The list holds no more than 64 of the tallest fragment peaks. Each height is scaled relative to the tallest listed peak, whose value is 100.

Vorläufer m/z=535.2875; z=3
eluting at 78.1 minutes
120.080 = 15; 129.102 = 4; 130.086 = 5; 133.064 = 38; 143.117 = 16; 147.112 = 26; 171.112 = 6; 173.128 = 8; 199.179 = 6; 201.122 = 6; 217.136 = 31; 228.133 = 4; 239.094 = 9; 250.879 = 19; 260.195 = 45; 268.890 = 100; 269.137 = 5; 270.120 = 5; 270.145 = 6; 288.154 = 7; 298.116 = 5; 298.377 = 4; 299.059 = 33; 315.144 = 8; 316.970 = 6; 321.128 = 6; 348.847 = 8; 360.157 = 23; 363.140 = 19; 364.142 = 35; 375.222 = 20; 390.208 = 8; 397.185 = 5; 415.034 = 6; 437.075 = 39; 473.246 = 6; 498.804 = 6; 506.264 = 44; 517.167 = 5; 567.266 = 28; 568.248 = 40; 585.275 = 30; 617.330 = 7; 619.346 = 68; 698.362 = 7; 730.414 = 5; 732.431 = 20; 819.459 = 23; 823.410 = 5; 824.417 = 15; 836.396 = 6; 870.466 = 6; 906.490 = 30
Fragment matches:
| m/z | ion |
|---|---|
| 147.112 | y1 |
| 260.195 | y2 |
| 375.222 | y3 |
| 506.264 | y4 |
| 619.346 | y5 |
| 732.431 | y6 |
| 819.459 | y7 |
| 906.490 | y8 |
| 315.144 | b2 |
| 585.275 | b5 |
| 698.362 | b6 |
| 129.102 | y1-H2O |
| 130.086 | y1-NH3 |
| 298.116 | b2-NH3 |
| 397.185 | b3-NH3 |
| 567.266 | b5-H2O |
| 568.248 | b5-NH3 |
| 173.128 | internal LS-CO |
| 201.122 | internal LS |
| 270.145 | internal LSS-H2O |
| 288.154 | internal LSS |
| 360.157 | internal IMD |
Match: QWVNGLSSLIMDLK
Confidence in the match: confident, 99%
Modified residues: none | Elemental formula: C72H118N18O21S | Calculated mass: 1602.8440 Da | Precursor error: -2.1 ppm | Bond coverage: 10 of 13 | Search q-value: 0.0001 | Protein's organism: Saccharomyces cerevisiae | Order taken from the database: Q1-W2, V3-G5
Further peaks fit a co-eluting peptide: GLGLDASFLLNITNR [z=3] - b2 171.112, b3 228.133, y3 390.208, y5 617.330, y6 730.414

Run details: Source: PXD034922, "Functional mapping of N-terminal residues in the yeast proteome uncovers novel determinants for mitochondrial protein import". Derived from Saccharomyces cerevisiae. Sample details: strain: BY4741; material: cells; genotype: ARD1-protein A tagged; treatment: bait Ard1p (NatA); extract: IgG affinity purification of translating ribosomes (sel-TRAP). Digestion: trypsin. MS/MS on Q Exactive, fragmentation by HCD.